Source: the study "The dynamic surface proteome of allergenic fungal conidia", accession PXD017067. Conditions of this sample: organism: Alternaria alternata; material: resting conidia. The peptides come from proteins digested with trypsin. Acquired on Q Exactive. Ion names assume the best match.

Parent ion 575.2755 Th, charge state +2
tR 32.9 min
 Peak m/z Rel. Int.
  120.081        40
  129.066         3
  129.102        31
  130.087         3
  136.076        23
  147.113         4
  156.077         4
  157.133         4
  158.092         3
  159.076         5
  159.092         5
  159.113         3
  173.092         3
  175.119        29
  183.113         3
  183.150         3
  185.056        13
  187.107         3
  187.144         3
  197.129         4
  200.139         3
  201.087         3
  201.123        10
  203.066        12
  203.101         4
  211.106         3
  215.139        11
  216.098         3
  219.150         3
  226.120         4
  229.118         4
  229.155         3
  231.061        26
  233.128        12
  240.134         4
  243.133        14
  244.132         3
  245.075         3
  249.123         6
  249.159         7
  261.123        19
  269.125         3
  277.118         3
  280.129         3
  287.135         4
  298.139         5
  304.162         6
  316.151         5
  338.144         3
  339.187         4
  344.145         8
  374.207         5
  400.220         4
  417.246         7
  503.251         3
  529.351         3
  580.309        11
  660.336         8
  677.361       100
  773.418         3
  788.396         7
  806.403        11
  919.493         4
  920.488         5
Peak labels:
* 175.119 = y1+
* 304.162 = y2+
* 417.246 = y3+
* 580.309 = y4+
* 677.361 = y5+
* 339.187 = y5++
* 806.403 = y6+
* 919.493 = y7+
* 231.061 = b2+
* 344.145 = b3+
* 158.092 = y1-NH3+
* 287.135 = y2-NH3+
* 400.220 = y3-NH3+
* 660.336 = y5-NH3+
* 788.396 = y6-H2O+
* 203.066 = a2+
* 316.151 = a3+
* 201.123 = int DL-CO
* 215.139 = int LE-CO
* 229.118 = int DL
* 233.128 = int PY-CO
* 243.133 = int LE
* 261.123 = int PY
* 374.207 = int PYI
* 503.251 = int LEPY
* 136.076 = Y immonium
Proposed peptide: DDLEPYIER, 0.99
Calculated mass: 1148.5350 Da; Matched intensity: 62%; Backbone bonds with an ion: 7 of 8; Peptide ends: one end was not made by the enzyme; Order not fixed by the main ion series: none